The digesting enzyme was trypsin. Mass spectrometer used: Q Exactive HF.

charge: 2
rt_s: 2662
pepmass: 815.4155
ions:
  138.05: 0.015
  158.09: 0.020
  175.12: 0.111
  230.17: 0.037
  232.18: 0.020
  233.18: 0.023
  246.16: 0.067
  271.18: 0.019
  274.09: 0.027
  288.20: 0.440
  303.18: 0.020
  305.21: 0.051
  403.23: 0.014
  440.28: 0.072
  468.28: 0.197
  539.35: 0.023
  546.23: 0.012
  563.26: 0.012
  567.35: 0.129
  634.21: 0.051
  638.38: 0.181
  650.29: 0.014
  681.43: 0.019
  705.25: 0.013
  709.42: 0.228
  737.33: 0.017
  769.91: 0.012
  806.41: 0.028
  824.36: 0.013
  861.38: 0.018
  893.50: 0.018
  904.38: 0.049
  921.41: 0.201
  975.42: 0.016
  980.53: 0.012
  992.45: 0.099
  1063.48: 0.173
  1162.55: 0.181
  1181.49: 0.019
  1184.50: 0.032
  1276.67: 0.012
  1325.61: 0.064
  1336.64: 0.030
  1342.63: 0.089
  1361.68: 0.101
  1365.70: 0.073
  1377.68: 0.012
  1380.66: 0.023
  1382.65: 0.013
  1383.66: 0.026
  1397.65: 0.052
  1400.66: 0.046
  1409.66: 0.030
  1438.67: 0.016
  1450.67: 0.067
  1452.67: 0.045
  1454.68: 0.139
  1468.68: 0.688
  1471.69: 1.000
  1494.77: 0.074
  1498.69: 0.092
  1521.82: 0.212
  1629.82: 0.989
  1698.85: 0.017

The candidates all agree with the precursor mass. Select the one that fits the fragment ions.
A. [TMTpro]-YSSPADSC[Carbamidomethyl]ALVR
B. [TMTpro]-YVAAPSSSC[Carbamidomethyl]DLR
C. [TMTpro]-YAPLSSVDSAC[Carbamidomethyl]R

[TMTpro]-YVAAPSSSC[Carbamidomethyl]DLR (B). Ion matches (b and y): 3 for A, 18 for B and 3 for C.

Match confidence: 99%
Peaks accounted for: 158.09 [y1-NH3], 175.12 [y1], 271.18 [y2-NH3], 288.20 [y2], 305.21 [whole tag], 403.23 [y3], 440.28 [a1], 468.28 [b1], 539.35 [a2], 546.23 [y4-NH3], 563.26 [y4], 567.35 [b2], 634.21 [internal PSSSC[Carbamidomethyl]D], 638.38 [b3], 650.29 [y5], 681.43 [a4], 709.42 [b4], 737.33 [y6], 806.41 [prec-H2O++], 824.36 [y7], 893.50 [b6], 904.38 [y8-NH3], 921.41 [y8], 975.42 [y9-NH3], 980.53 [b7], 992.45 [y9], 1063.48 [y10], 1162.55 [y11], 1342.63 [b10], 1629.82 [prec]